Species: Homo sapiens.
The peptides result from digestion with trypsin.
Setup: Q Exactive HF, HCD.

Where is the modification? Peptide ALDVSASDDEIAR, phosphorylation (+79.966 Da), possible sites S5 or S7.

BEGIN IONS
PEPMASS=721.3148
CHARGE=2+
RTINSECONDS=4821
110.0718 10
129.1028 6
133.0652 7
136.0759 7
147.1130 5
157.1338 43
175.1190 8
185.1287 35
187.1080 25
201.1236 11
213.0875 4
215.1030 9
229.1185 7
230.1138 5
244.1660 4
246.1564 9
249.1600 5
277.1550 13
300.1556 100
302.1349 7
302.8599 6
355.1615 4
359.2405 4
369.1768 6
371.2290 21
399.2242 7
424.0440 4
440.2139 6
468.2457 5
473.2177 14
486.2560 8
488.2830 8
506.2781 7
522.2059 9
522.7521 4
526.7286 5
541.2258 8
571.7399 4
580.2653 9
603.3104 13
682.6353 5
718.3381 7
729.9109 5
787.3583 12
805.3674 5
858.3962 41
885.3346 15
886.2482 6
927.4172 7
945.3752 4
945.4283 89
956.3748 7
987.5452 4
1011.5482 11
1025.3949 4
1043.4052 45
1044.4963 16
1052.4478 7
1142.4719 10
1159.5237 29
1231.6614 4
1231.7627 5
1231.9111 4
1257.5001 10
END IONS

The site that agrees with b5 at 486.2560, y7 at 885.3346 and y8 at 956.3748 is S7 and not S5. The answer is S7, corresponding to ALDVSAS[+79.9663]DDEIAR.

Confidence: 0.99
Ion assignments: a2 157.1338; y1 175.1190; b2 185.1287; int(VS) 187.1080; int(LD-CO) 201.1236; int(DV) 215.1030; int(LD) 229.1185; y2 246.1564; b3 300.1556; int(DVS) 302.1349; y3 359.2405; a4 371.2290; b4 399.2242; b5-H2O 468.2457; y9-H3PO4++ 473.2177; b5 486.2560; y4 488.2830; y9++ 522.2059; y10-H3PO4++ 522.7521; y10++ 571.7399; y11-H3PO4++ 580.2653; y5 603.3104; y6 718.3381; y7-H3PO4 787.3583; y8-H3PO4 858.3962; y7 885.3346; y9-H3PO4 945.4283; y8 956.3748; y9-H2O 1025.3949; y9 1043.4052; y10-H3PO4 1044.4963; y10 1142.4719; y11-H3PO4 1159.5237; y11 1257.5001